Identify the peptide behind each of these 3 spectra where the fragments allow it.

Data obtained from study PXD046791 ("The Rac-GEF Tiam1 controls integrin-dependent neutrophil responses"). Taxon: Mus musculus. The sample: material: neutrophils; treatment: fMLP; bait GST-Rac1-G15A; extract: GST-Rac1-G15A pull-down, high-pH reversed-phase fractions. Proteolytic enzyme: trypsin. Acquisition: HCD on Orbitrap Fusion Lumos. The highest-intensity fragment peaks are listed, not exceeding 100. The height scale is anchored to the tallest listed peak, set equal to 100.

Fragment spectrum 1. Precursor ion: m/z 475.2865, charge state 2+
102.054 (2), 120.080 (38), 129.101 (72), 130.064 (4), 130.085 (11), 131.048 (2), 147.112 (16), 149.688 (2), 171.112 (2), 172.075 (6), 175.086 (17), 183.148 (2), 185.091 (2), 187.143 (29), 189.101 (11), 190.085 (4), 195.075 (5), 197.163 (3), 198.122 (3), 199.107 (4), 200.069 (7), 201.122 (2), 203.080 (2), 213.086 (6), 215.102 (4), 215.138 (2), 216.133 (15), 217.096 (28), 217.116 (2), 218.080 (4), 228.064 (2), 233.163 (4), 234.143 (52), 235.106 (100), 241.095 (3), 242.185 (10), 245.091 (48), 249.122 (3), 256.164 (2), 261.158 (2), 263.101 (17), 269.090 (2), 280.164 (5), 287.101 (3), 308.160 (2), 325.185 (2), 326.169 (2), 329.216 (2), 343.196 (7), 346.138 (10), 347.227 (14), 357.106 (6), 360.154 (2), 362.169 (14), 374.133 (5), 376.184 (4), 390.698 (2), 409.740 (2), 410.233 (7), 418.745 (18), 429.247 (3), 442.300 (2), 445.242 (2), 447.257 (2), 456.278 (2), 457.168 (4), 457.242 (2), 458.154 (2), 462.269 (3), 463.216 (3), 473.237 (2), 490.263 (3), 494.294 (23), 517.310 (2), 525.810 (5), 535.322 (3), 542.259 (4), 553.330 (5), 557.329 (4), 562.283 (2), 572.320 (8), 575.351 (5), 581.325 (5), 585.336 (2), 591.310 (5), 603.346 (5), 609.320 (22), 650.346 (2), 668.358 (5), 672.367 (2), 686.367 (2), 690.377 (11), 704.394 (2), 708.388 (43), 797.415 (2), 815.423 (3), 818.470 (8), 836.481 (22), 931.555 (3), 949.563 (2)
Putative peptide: LKVDFLSK
Certainty: 99%
Chemical formula: C45H76N10O12 | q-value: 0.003 | Source protein: Glutathione S-transferase class-mu 26 kDa isozyme (P08515) | Specificity: one end was not made by the enzyme | Order not shown by the fragments: none
What each peak is:
ion	m/z
y1-H2O	129.101
y2	234.143
y6	708.388
imm. F	120.080
y4	494.294
y7	836.481
y5	609.320
y7++	418.745
y1	147.112
y2-H2O	216.133
internal VDF	362.169
y3	347.227
y1-NH3	130.085
y6-H2O	690.377
b2	242.185
y7-H2O	818.470
y7-NH3++	410.233
internal KVD	343.196
b5	603.346
y5-H2O	591.310
a5	575.351
internal DFL	376.184
internal KVDF	490.263
internal DFLS	463.216
b5-H2O	585.336
y3-H2O	329.216
y7-H2O++	409.740
precursor	949.563
b4	456.278
y2-NH3	217.116

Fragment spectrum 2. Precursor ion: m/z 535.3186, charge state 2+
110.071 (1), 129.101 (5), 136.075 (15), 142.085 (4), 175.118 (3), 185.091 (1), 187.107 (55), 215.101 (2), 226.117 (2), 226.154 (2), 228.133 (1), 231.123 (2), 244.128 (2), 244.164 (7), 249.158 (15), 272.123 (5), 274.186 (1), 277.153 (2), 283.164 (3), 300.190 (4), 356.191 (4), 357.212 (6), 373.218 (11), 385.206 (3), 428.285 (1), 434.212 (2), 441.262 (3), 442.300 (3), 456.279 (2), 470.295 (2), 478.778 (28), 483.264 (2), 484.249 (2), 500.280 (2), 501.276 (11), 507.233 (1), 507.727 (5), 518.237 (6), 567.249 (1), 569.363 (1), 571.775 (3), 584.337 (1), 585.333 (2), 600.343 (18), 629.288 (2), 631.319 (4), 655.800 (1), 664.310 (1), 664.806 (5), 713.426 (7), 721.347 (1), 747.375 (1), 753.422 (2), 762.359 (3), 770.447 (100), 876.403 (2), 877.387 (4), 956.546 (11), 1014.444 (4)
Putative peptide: IK(cm)GLVQPTR
Certainty: 75%
What each peak is:
ion	m/z
y7	770.447
y8++	478.778
y5	600.343
y3	373.218
y8	956.546
y4	501.276
y6	713.426
b3	357.212
b2	300.190
y3-NH3	356.191
a4	442.300
b2-NH3	283.164
y1	175.118
internal K(cm)GLV	456.279
internal K(cm)G	244.128
b4	470.295
y4-H2O	483.264
y4-NH3	484.249
internal QP	226.117
y7-NH3	753.422
b5	569.363
internal VQ	228.133

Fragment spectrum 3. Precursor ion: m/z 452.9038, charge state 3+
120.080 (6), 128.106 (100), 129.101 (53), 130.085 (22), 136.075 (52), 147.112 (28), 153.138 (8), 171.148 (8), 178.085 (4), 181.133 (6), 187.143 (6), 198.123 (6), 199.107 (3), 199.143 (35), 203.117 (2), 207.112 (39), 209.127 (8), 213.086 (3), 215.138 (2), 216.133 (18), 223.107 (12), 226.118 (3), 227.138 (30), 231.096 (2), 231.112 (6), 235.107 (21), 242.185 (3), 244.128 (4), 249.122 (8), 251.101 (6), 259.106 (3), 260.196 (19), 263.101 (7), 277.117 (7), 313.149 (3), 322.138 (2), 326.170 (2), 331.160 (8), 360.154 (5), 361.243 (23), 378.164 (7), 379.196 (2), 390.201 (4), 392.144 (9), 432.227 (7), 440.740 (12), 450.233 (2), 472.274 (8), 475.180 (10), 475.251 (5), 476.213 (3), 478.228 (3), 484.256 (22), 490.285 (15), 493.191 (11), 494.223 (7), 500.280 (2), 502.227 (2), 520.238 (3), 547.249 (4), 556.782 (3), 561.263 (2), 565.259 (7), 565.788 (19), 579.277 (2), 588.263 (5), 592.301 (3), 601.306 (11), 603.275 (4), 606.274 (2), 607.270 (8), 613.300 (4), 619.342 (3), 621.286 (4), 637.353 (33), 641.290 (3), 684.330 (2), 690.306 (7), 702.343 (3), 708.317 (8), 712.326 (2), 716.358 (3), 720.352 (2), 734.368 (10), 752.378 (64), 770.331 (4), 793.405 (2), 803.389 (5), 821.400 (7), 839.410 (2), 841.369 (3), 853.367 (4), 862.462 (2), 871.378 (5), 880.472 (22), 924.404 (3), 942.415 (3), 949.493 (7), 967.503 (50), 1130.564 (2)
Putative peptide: (ac)-IAYSKDFETLK
Certainty: 90%
Chemical formula: C63H97N13O20 | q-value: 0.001 | Source protein: Glutathione S-transferase class-mu 26 kDa isozyme (P08515) | Order not shown by the fragments: none
What each peak is:
ion	m/z
a1	128.106
y6	752.378
y1-H2O	129.101
imm. Y	136.075
y8	967.503
internal AY-CO	207.112
a2	199.143
y5	637.353
b2	227.138
y1	147.112
y3	361.243
y8++	484.256
y7	880.472
y1-NH3	130.085
internal AY	235.107
y9++	565.788
y2	260.196
internal SK	216.133
y4	490.285
y7++	440.740
internal YS-CO	223.107
internal DFET	493.191
y10++	601.306
y6-H2O	734.368
internal DFE	392.144
internal SKD	331.160
y4-H2O	472.274
internal FE-CO	249.122
b2-H2O	209.127
internal DF	263.101
internal YSKD	494.223
y7-NH3++	432.227
internal FE	277.117
internal FET	378.164
y8-H2O	949.493
imm. F	120.080
internal TL-CO	187.143
internal YS	251.101
internal SK-H2O	198.123
internal FET-H2O	360.154
y8-H2O++	475.251
b3	390.201
internal KD	244.128
y9-H2O++	556.782
y2-H2O	242.185
internal SKD-H2O	313.149
internal ET-H2O	213.086
y10-H2O++	592.301
internal SKDF	478.228
internal KDFE	520.238
b6-H2O	702.343
internal FE-H2O	259.106
y5-H2O	619.342
y9	1130.564
internal AYSK	450.233
y7-H2O	862.462
internal ET	231.096
internal TL	215.138
internal YSK	379.196
internal AYS	322.138
b6	720.352